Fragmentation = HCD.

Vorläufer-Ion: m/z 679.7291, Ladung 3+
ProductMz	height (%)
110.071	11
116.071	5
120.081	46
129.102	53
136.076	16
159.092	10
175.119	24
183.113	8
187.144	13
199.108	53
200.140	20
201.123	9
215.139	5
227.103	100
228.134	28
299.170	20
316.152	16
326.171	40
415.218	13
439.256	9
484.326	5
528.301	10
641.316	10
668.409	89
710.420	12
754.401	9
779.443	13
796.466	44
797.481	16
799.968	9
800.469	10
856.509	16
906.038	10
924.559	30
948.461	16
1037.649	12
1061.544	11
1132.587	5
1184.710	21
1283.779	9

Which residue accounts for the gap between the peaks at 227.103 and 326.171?
That is a gap of 99.068, so it matches valine (V) (residue mass 99.068).

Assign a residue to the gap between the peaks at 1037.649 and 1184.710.
The gap is 147.061, which matches phenylalanine (F), residue mass 147.068.

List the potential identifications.
PEVISDLVFLKQPSPLVR
Match confidence: very high

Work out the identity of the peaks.
175.119 → y1
484.326 → y4
668.409 → y6
796.466 → y7
924.559 → y8
1037.649 → y9
1184.710 → y10
1283.779 → y11
799.968 → y14 2+
856.509 → y15 2+
906.038 → y16 2+
227.103 → b2
326.171 → b3
439.256 → b4
641.316 → b6
754.401 → b7
779.443 → y7-NH3
199.108 → a2
183.113 → int(IS-H2O)
201.123 → int(IS)
316.152 → int(ISD)
415.218 → int(VISD)
120.081 → immonium F
800.469 → y14 2+ M+1

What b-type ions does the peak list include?
b2, b3, b4, b6 and b7.

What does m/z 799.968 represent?
m/z 799.968, ion y14 2+, the last 14 residues (SDLVFLKQPSPLVR), charge 2+.

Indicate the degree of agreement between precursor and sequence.
Calculation gives m/z 679.7296, hence an error of -0.8 ppm.

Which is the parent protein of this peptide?
Neogenin (NEO1, Q92859), residues 243 to 260.